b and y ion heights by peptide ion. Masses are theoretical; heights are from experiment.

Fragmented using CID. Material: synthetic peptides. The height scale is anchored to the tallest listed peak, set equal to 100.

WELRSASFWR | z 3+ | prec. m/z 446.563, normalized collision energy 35
175.119 2 y1
181.103 1 y2^2
254.637 5 y3^2
293.161 3 b4^2
298.153 4 y4^2
316.129 16 b2
336.677 2 b5^2
361.198 14 y2
372.195 8 b6^2
377.188 1 y6^2
415.711 6 b7^2
429.213 11 b3
455.238 9 y7^2
489.246 1 b8^2
508.267 22 y3
511.780 83 y8^2
576.301 100 y9^2
582.285 3 b9^2
585.314 1 b4
595.299 30 y4
666.336 1 y5
672.346 1 b5
743.383 2 b6
753.368 1 y6
830.416 1 b7
977.484 1 b8

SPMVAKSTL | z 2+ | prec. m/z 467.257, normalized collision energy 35
132.102 1 y1
185.092 11 b2
233.150 3 y2
260.160 1 y5^2
309.695 1 y6^2
316.133 12 b3
320.182 2 y3
351.186 2 b7^2
375.215 38 y7^2
401.710 9 b8^2
415.201 42 b4
423.741 51 y8^2
448.277 15 y4
486.238 12 b5
519.314 100 y5
614.333 5 b6
618.382 54 y6
701.365 4 b7
749.423 41 y7
802.413 12 b8
846.475 1 y8

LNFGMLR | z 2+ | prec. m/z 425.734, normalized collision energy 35
175.119 5 y1
228.134 46 b2
288.203 12 y2
312.170 5 y5^2
369.192 3 y6^2
375.203 15 b3
419.243 11 y3
432.224 1 b4
476.265 40 y4
563.265 2 b5
623.333 100 y5
676.349 1 b6
737.376 10 y6

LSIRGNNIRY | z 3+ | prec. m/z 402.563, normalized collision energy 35
182.081 4 y1
201.123 9 b2
226.137 1 y3^2
235.658 1 b4^2
264.169 1 b5^2
283.158 1 y4^2
314.207 1 b3
321.190 2 b6^2
338.182 4 y2
340.180 1 y5^2
368.690 1 y6^2
378.212 2 b7^2
434.754 1 b8^2
446.741 7 y7^2
451.266 2 y3
470.309 1 b4
503.283 65 y8^2
512.804 3 b9^2
527.330 1 b5
546.799 100 y9^2
565.309 1 y4
641.373 1 b6
679.352 1 y5
736.374 1 y6
755.416 1 b7
868.500 1 b8

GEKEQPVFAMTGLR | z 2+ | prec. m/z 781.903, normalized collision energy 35
288.203 1 y2
315.166 2 b3
345.224 3 y3
398.213 1 y7^2
444.209 14 b4
446.272 3 y4
458.232 2 b8^2
496.273 4 y9^2
559.271 1 b10^2
560.303 1 y10^2
572.267 20 b5
577.313 7 y5
609.795 2 b11^2
624.824 2 y11^2
638.306 1 b12^2
648.350 12 y6
669.320 4 b6
688.871 32 y12^2
694.848 3 b13^2
753.393 14 y13^2
768.389 5 b7
795.418 14 y7
894.487 6 y8
915.457 3 b8
986.494 6 b9
991.539 100 y9
1117.535 4 b10
1119.598 31 y10
1218.582 4 b11
1248.641 21 y11
1275.604 2 b12
1388.688 3 b13

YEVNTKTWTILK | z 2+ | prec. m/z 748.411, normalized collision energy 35
260.197 7 y2
293.113 19 b2
368.187 1 b6^2
373.281 4 y3
381.231 1 y6^2
392.182 4 b3
445.279 1 y7^2
474.329 7 y4
495.803 3 y8^2
506.225 3 b4
552.824 17 y9^2
562.275 2 b9^2
602.358 100 y10^2
607.272 5 b5
618.817 2 b10^2
660.408 11 y5
666.880 14 y11^2
675.359 1 b11^2
735.367 2 b6
761.456 28 y6
836.415 5 b7
889.551 22 y7
990.598 20 y8
1022.494 3 b8
1104.641 28 y9
1123.542 6 b9
1203.710 15 y10
1236.626 13 b10
1332.752 3 y11
1349.710 10 b11

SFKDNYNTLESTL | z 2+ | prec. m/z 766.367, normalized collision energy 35
233.150 9 y2
235.108 3 b2
320.182 19 y3
363.203 6 b3
378.172 1 b6^2
435.193 1 b7^2
449.224 23 y4
478.230 11 b4
542.259 5 b9^2
562.308 28 y5
592.273 19 b5
606.780 13 b10^2
649.317 8 y11^2
650.296 11 b11^2
663.356 28 y6
700.820 25 b12^2
722.851 7 y12^2
755.336 53 b6
777.399 12 y7
869.379 32 b7
940.462 12 y8
970.427 32 b8
1054.505 7 y9
1083.510 80 b9
1169.532 14 y10
1212.553 100 b10
1297.627 13 y11
1299.585 34 b11
1400.633 2 b12

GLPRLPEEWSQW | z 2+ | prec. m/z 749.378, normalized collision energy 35
268.166 1 b3
333.156 4 y2
382.227 1 b7^2
420.188 7 y3
424.267 9 b4
446.748 1 b8^2
537.351 20 b5
539.788 5 b9^2
583.304 6 b10^2
606.267 8 y4
615.799 1 y9^2
634.404 1 b6
647.333 55 b11^2
664.325 100 y10^2
720.867 1 y11^2
735.310 4 y5
763.446 9 b7
864.352 1 y6
892.489 18 b8
961.405 16 y7
1074.489 8 y8
1078.568 31 b9
1165.600 11 b10
1230.590 1 y9
1293.659 10 b11
1327.643 3 y10

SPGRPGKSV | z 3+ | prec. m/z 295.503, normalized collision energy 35
118.086 1 y1
167.110 1 y3^2
185.092 2 b2
195.621 1 y4^2
205.118 1 y2
242.114 1 b3
244.147 1 y5^2
248.137 1 b5^2
276.648 100 b6^2
340.696 1 b7^2
350.709 17 y7^2
384.212 1 b8^2
390.235 1 y4
398.215 4 b4
399.235 15 y8^2
487.287 1 y5
495.267 1 b5

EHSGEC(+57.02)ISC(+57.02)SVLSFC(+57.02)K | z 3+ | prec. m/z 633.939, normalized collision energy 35
227.610 1 y3^2
267.109 1 b2
271.126 1 y4^2
307.143 5 y2
327.668 2 y5^2
350.621 1 b6^2
354.141 1 b3
377.202 1 y6^2
407.163 8 b7^2
411.162 2 b4
420.718 3 y7^2
450.679 13 b8^2
454.212 36 y3
500.733 8 y8^2
530.695 14 b9^2
540.205 6 b5
541.244 85 y4
544.249 15 y9^2
574.211 11 b10^2
600.791 10 y10^2
623.745 78 b11^2
654.328 100 y5
680.287 77 b12^2
700.236 6 b6
723.803 27 b13^2
745.328 2 y12^2
753.396 11 y6
773.839 2 y13^2
797.337 9 b14^2
813.320 18 b7
817.355 3 y14^2
840.428 19 y7
877.353 38 b15^2
885.884 1 y15^2
900.352 8 b8
1000.459 8 y8
1060.382 2 b9
1087.491 10 y9
1147.414 1 b10
1200.575 1 y10
1246.483 3 b11

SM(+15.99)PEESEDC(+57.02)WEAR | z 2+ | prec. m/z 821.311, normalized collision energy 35
235.075 1 b2
246.156 1 y2
332.127 1 b3
375.199 1 y3
461.170 1 b4
483.193 1 y7^2
561.278 2 y4
590.213 2 b5
591.230 1 y9^2
655.751 1 y10^2
677.245 1 b6
704.278 100 y11^2
721.309 4 y5
777.795 1 y12^2
806.287 1 b7
836.336 5 y6
921.314 1 b8
965.378 3 y7
1052.410 9 y8
1081.345 1 b9
1181.453 5 y9
1267.424 1 b10
1310.495 1 y10
1396.467 1 b11
1407.548 24 y11
1467.504 1 b12
1554.583 1 y12

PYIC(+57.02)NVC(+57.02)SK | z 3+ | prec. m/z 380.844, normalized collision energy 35
147.113 5 y1
234.145 3 y2
261.123 7 b2
304.147 4 y5^2
374.207 27 b3
384.162 1 y6^2
394.175 1 y3
440.704 24 y7^2
493.244 2 y4
522.236 100 y8^2
534.238 3 b4
607.287 1 y5
648.281 1 b5
747.349 1 b6
767.317 1 y6
880.402 1 y7

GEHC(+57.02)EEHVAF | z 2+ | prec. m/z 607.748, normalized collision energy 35
166.086 1 y1
187.071 1 b2
237.123 2 y2
307.105 1 b5^2
324.130 2 b3
336.192 1 y3
366.172 1 y6^2
440.156 23 b7^2
446.187 1 y7^2
473.251 3 y4
484.161 2 b4
489.690 53 b8^2
514.716 17 y8^2
525.209 100 b9^2
579.238 4 y9^2
602.293 1 y5
613.203 1 b5
731.336 1 y6
742.246 2 b6
879.305 7 b7
891.367 7 y7
978.373 5 b8
1028.425 1 y8
1049.411 1 b9

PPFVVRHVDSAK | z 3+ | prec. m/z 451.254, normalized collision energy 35
147.113 3 y1
153.095 1 y3^2
195.113 2 b2
218.150 1 y2
260.142 1 y5^2
305.182 19 y3
328.672 2 y6^2
342.181 2 b3
348.713 5 b6^2
406.722 2 y7^2
417.243 3 b7^2
420.209 3 y4
466.777 2 b8^2
519.277 1 y5
524.290 38 b9^2
540.318 1 b5
567.806 9 b10^2
579.325 21 y10^2
603.325 32 b11^2
627.851 100 y11^2
656.336 4 y6
696.419 1 b6
812.437 1 y7
833.478 1 b7
911.506 1 y8
932.547 1 b8
1010.574 1 y9
1047.573 1 b9